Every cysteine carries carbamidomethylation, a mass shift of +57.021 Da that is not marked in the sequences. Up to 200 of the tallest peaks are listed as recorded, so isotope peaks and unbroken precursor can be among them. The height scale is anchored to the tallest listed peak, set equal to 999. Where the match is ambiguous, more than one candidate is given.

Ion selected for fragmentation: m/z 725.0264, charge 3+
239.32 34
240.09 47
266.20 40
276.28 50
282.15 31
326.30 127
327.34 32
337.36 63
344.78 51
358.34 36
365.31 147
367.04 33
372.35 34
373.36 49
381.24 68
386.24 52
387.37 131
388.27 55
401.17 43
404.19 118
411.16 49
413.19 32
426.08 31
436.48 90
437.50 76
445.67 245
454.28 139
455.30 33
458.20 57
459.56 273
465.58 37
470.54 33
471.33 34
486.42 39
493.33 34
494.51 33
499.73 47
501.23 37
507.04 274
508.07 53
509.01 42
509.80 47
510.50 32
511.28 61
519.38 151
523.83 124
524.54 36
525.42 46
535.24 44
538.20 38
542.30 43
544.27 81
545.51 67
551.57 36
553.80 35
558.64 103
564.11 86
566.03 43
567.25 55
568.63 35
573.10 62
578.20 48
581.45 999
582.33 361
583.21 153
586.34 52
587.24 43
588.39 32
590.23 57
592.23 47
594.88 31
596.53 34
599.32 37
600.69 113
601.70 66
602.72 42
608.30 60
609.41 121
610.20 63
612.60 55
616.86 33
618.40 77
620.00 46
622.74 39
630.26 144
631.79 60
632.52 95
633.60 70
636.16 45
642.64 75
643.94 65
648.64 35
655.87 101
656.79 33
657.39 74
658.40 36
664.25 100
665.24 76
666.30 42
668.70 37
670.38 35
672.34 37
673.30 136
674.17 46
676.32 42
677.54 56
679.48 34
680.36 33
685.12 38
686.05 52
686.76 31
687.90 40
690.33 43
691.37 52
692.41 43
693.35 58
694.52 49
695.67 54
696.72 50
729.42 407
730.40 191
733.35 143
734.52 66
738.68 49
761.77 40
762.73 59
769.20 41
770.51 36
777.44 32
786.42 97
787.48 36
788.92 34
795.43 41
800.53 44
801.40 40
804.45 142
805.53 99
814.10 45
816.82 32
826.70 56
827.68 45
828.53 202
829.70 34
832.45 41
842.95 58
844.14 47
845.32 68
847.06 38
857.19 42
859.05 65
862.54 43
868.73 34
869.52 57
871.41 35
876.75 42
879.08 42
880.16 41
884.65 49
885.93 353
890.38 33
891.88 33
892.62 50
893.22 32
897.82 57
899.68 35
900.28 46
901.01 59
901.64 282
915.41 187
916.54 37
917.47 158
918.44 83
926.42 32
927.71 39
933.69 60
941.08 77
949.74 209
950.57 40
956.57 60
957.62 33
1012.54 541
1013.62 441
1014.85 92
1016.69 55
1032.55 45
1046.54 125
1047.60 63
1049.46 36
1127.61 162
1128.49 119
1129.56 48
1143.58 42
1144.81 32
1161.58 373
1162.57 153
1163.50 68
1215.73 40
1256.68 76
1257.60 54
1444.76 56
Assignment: MRKAMDAIEDPSVPLDQKE (0.99)
Mods: none; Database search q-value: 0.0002; Neutral mass: 2172.057 Da
Explained peaks: 581.45: b10^2+ | 1012.54: y9 | 729.42: y6 | 1161.58: b10 | 885.93: b16^2+ | 507.04: y9^2+ | 459.56: b8^2+ | 949.74: b17^2+ | 828.53: y7 | 730.40: y6 isotope | 915.41: y8 | 1127.61: y10 | 917.47: b8 | 1162.57: b10 isotope | 519.38: y4 | 365.31: y6^2+ | 630.26: b11^2+ | 733.35: b6 | 804.45: b7 | 673.30: b12^2+ | 1046.54: b9 | 523.83: b9^2+ | 1128.49: y10 isotope | 404.19: y3 | 786.42: b7-H2O | 918.44: b8 isotope | 618.40: b5 | 1256.68: y11 | 734.52: b6 isotope | 1047.60: b9 isotope | 1444.76: b13 | 1257.60: y11 isotope | 276.28: y2 | 916.54: y8 isotope | 829.70: y7 isotope

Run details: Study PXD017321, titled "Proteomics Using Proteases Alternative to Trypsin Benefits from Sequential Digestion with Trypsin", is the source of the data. Origin (species): Schizosaccharomyces pombe OY26. Acquisition details: instrument LTQ Orbitrap Elite, fragmentation CID. The fragment scans are low resolution (about ±0.5 m/z).